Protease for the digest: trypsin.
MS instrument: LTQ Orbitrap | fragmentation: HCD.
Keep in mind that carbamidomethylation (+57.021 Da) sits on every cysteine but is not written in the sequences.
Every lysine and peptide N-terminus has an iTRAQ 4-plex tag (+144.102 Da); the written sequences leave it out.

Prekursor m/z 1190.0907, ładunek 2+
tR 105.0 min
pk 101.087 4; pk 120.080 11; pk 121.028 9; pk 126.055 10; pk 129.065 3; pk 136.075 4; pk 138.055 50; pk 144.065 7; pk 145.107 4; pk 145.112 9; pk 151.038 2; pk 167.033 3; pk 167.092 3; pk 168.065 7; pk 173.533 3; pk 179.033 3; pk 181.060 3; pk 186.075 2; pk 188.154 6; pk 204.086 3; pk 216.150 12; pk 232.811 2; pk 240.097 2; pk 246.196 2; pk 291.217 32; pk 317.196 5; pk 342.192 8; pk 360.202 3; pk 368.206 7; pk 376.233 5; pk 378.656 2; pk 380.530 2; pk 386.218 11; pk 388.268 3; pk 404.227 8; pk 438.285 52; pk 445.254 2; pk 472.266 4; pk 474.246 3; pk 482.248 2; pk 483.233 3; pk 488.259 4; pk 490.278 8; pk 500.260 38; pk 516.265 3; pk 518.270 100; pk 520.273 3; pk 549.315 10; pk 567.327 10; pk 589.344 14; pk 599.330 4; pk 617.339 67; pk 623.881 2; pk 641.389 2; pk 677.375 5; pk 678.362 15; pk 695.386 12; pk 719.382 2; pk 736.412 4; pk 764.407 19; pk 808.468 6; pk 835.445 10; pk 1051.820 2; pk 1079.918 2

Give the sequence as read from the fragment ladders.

Given a precursor m/z of 1190.0907 and a charge of 2+, the neutral mass equals 2378.167 Da.

y series (read from the C-terminus; start 19.018, water plus a proton):
y1 291.217: +272.199 = K(+144.10)
y2 438.285: +147.068 = F
y3 567.327: +129.042 = E
y4 695.386: +128.059 = Q
y5 808.468: +113.082 = L/I
Step from the final y ion to the whole peptide (MH+): 1570.71 = unidentified residues

The b ladder begins at 1.007 (a proton) and is read from the N-terminus:
b1 216.150: +215.143 = A with the terminal +144.10
b2 317.196: +101.046 = T
b3 404.227: +87.031 = S
b4 518.270: +114.043 = N
b5 617.339: +99.069 = V
b6 764.407: +147.068 = F
b7 835.445: +71.038 = A

The complement of y 808.468 lies 736.27 from b 835.445: unidentified residues

So far the sequence reads ATSNVFA<736.27>LQEFK, with masses in place of the unread parts. L stands for leucine or isoleucine, which have the same mass.

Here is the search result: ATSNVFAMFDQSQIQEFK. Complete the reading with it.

736.27: MFDQSQ, 736.285 by calculation
The whole peptide comes to 2378.182 Da, against 2378.167 measured.

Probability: 0.99
Peaks accounted for: b4 (518.27), b5 (617.34), y2 (438.29), b4-H2O (500.26), y1 (291.22), b6 (764.41), y4-NH3 (678.36), a5 (589.34), b1 (216.15), y4 (695.39), b3-H2O (386.22), immonium F (120.08), y3 (567.33), b7 (835.45), y3-H2O (549.32), b3 (404.23), a4 (490.28), y5 (808.47), a1 (188.15), y4-H2O (677.38), a3 (376.23), b2 (317.20), b5-H2O (599.33), a6 (736.41)